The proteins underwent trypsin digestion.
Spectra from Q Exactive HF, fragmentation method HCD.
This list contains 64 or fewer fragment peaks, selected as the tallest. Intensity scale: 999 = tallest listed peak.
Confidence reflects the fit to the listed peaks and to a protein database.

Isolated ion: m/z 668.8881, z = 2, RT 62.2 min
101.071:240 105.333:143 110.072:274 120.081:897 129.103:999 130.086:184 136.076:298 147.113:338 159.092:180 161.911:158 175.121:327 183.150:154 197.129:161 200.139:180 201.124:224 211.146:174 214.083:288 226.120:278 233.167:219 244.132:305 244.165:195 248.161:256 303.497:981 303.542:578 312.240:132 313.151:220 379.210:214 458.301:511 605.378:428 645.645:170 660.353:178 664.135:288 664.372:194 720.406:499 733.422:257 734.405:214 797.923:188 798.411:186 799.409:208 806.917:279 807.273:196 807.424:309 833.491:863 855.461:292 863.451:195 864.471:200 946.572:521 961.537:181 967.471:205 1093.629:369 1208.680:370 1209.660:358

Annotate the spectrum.
  175.121 y(1) +R
  379.210 y(3) +GF
  605.378 y(5) +LI
  720.406 y(6) +D
  833.491 y(7) +I
  946.572 y(8) +L
  1093.629 y(9) +F
  1208.680 y(10) +D
  244.132 b(2) +KD
  226.120 b(2)-H2O
  120.081 Imm-F

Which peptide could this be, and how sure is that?
KDFLIDLIGFR
Conf.: 99%

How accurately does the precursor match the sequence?
Calc. m/z 668.8848, error +4.9 ppm.

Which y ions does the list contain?
y1, y3, y5, y6, y7, y8, y9 and y10.

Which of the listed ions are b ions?
b2.